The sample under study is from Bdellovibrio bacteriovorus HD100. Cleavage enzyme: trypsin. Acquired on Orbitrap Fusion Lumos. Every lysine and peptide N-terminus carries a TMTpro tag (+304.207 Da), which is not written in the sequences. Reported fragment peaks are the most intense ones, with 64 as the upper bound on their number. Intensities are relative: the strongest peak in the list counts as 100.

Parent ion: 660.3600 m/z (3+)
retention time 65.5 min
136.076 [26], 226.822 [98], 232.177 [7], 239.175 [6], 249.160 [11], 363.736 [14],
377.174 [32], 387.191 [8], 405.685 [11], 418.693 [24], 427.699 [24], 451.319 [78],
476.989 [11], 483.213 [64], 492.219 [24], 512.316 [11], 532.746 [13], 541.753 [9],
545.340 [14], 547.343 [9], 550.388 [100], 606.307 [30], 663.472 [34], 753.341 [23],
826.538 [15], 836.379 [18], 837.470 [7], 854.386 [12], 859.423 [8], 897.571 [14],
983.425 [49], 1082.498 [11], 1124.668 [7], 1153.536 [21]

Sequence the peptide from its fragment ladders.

Since the precursor at m/z 660.3600 has charge 3+, its neutral mass is 1978.058 Da.

y series | from C-terminus | start H2O + H+ (19.018):
y1 451.319: +432.301 = K(+304.21)
y2 550.388: +99.069 = V
y3 663.472: +113.084 = L/I
y4 826.538: +163.066 = Y
y5 897.571: +71.033 = A
Intact peptide (MH+) less the final y ion: 1081.49 = a gap, not read here

Here is the b series, read from the N-terminus and starting from a proton (1.007):
b(n) 606.307: +605.300 = tentatively D + W, after taking off the terminal +304.21, order unknown
b(n) 753.341: +147.034 = M(+15.99)
b(n) 854.386: +101.045 = T
b(n) 983.425: +129.039 = E
b(n) 1082.498: +99.073 = V
b(n) 1153.536: +71.038 = A

That gives [gap 605.300]M(ox)TEVAYLVK; these steps do not settle the rest. Each L may be isoleucine.

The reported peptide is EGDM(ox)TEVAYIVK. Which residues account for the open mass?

Gap 605.300 -> (tmtpro)-EGD (605.298)
The whole peptide comes to 1978.058 Da, against 1978.058 measured.

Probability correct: 99%
Assigned peaks: 136.076 is Imm-Y; 451.319 is y1; 550.388 is y2; 606.307 is b3; 663.472 is y3; 753.341 is b4; 826.538 is y4; 836.379 is b5-H2O; 854.386 is b5; 897.571 is y5; 983.425 is b6; 1082.498 is b7; 1153.536 is b8